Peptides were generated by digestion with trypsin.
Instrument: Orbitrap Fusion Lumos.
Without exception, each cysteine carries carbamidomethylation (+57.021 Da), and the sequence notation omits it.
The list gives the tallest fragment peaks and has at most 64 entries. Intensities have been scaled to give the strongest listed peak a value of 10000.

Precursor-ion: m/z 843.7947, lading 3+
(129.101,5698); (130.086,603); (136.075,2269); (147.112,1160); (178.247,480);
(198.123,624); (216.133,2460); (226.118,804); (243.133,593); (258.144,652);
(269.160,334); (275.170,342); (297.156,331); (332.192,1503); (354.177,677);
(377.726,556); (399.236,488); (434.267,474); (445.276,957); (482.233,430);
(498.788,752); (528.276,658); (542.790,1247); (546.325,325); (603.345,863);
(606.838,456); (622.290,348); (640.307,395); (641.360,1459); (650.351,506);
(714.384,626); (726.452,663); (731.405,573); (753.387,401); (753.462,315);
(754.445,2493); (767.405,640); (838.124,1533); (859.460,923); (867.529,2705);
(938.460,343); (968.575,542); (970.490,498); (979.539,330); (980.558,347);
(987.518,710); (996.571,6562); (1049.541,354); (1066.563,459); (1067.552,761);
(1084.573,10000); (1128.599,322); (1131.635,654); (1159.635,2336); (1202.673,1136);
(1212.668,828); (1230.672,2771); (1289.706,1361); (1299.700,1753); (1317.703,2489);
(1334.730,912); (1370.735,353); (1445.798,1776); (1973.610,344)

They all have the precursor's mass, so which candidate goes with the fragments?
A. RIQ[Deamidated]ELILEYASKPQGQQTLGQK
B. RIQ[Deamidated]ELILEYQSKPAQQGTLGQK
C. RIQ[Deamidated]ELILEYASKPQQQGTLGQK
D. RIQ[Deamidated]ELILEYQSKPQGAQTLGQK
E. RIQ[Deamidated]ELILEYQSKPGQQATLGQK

Answer: C (RIQ[Deamidated]ELILEYASKPQQQGTLGQK). Series b and y, matched ions: 28 for A, 20 for B, 30 for C, 17 for D and 17 for E.

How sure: 0.98
Assigned peaks: 129.10: y(1)-H2O | 130.09: y(1)-NH3 | 136.08: imm. Y | 147.11: y(1) | 198.12: internal PQ-CO | 216.13: internal SK | 226.12: internal PQ | 243.13: internal IQ[Deamidated] | 258.14: y(2)-NH3 | 275.17: y(2) | 332.19: y(3) | 354.18: internal PQQ | 377.73: b(6)^2 | 399.24: b(3) | 434.27: b(7)^2 | 445.28: y(4) | 482.23: internal PQQQ | 498.79: b(8)^2 | 528.28: b(4) | 542.79: y(10)^2 | 546.33: y(5) | 603.35: y(6) | 606.84: y(11)^2 | 640.31: internal PQQQGT | 641.36: b(5) | 650.35: y(12)^2 | 726.45: a(6) | 731.41: y(7) | 754.45: b(6) | 767.41: y(14)^2 | 838.12: prec-NH3^3 | 859.46: y(8) | 867.53: b(7) | 968.58: a(8) | 970.49: y(9)-NH3 | 979.54: b(8)-NH3 | 987.52: y(9) | 996.57: b(8) | 1066.56: y(10)-H2O | 1067.55: y(10)-NH3 | 1084.57: y(10) | 1131.64: a(9) | 1159.64: b(9) | 1202.67: a(10) | 1212.67: y(11) | 1230.67: b(10) | 1289.71: a(11) | 1299.70: y(12) | 1317.70: b(11) | 1370.74: y(13) | 1445.80: b(12)